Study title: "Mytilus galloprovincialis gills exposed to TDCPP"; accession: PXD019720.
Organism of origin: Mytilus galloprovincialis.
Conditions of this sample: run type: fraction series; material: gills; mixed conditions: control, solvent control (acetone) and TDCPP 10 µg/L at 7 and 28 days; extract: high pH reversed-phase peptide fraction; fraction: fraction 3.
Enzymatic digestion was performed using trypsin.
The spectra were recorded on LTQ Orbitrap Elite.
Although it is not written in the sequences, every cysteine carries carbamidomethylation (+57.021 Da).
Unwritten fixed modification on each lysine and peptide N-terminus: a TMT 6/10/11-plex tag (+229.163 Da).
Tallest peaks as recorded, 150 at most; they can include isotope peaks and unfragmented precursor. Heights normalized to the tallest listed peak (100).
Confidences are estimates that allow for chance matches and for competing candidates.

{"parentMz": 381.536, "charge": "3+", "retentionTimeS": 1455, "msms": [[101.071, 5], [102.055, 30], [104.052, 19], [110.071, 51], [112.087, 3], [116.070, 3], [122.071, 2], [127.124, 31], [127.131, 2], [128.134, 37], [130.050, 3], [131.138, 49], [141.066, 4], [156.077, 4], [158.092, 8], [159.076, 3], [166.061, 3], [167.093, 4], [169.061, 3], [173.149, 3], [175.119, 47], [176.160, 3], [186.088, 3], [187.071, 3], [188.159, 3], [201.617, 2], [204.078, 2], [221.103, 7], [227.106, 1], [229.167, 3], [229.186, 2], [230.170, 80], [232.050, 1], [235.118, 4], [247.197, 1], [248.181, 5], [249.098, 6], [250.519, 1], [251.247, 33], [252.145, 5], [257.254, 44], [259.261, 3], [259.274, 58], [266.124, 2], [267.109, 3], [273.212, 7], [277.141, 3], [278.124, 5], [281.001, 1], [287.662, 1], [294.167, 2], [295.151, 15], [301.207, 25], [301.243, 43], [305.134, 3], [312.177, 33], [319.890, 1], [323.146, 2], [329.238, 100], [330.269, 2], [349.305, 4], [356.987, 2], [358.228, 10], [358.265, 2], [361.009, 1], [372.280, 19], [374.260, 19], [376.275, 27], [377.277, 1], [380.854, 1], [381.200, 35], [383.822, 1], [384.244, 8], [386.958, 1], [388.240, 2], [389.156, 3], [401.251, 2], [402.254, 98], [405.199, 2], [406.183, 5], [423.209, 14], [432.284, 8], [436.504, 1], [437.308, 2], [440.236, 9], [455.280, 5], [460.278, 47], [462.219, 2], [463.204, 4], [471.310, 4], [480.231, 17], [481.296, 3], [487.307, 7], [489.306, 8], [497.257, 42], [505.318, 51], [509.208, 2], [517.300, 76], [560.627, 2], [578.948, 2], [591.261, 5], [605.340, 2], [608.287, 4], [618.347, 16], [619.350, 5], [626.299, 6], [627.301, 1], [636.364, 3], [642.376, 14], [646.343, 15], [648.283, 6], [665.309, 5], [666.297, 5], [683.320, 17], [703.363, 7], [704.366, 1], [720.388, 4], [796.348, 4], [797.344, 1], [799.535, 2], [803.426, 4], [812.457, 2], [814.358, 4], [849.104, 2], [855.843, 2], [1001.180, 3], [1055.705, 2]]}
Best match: VMGEGQHR
Reliability: 99%
Other contenders: n/a
Explained intensity: 58%; Neutral mass: 1141.586 Da
Marked peaks: 101.071 imm. Q | 102.055 imm. E | 104.052 imm. M | 110.071 imm. H | 112.087 imm. R-NH3 | 127.124 reporter | 127.131 reporter | 128.134 reporter | 131.138 reporter | 158.092 y(1)-NH3 | 159.076 int GE-CO | 169.061 int GE-H2O | 175.119 y(1) | 186.088 int GQ | 187.071 int GE | 230.170 whole tag | 266.124 int QH | 294.167 y(2)-H2O | 295.151 y(2)-NH3 | 301.243 a(1) | 312.177 y(2) | 323.146 int GQH | 329.238 b(1) | 423.209 y(3)-NH3 | 432.284 a(2) | 440.236 y(3) | 460.278 b(2) | 480.231 y(4)-NH3 | 489.306 a(3) | 497.257 y(4) | 517.300 b(3) | 608.287 y(5)-H2O | 618.347 a(4) | 619.350 a(4) M+1 | 626.299 y(5) | 627.301 y(5) M+1 | 646.343 b(4) | 665.309 y(6)-H2O | 666.297 y(6)-NH3 | 683.320 y(6) | 703.363 b(5) | 704.366 b(5) M+1 | 796.348 y(7)-H2O | 814.358 y(7)